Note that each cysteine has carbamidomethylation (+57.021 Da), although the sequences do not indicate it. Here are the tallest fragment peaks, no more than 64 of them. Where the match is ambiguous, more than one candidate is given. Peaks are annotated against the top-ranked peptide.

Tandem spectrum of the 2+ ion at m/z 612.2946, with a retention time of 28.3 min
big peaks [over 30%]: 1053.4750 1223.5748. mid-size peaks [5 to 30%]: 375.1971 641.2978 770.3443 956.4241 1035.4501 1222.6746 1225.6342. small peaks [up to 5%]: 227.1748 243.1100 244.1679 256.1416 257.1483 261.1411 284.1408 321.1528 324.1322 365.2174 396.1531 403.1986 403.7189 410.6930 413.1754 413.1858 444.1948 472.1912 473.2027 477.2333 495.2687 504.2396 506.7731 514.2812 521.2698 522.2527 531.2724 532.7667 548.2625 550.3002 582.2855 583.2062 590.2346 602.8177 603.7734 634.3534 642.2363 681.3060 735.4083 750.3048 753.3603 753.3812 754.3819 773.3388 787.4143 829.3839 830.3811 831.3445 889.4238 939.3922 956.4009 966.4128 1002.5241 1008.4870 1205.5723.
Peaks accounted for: 256.1416 int PW-CO | 284.1408 int PW | 321.1528 y5^2 | 375.1971 y3 | 396.1531 int EHE | 504.2396 y4 | 603.7734 p-NH3^2 | 641.2978 y5 | 770.3443 y6 | 939.3922 y7-NH3 | 956.4241 y7 | 1053.4750 y8 | 1223.5748 p
Suggested sequence: GLPWEHEAER, near certain, 99%
Elemental formula: C54H78N16O17 | Theoretical neutral mass: 1222.5731 Da | Cleavages seen: 6 of 9 | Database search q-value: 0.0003 | Observed mass: 1222.575 Da | Order not shown by the fragments: G1-L2, A8-R10

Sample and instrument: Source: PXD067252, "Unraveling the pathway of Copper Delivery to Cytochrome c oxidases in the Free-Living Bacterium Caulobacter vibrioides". The biological material was derived from Caulobacter vibrioides NA1000. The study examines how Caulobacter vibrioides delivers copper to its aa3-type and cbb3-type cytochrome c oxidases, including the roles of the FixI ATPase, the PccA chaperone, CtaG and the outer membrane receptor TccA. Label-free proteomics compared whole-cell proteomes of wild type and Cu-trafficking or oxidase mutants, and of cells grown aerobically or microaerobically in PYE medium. Sample details: strain: NA1000; material: whole cells. Digestion: trypsin. Data were collected on timsTOF Pro.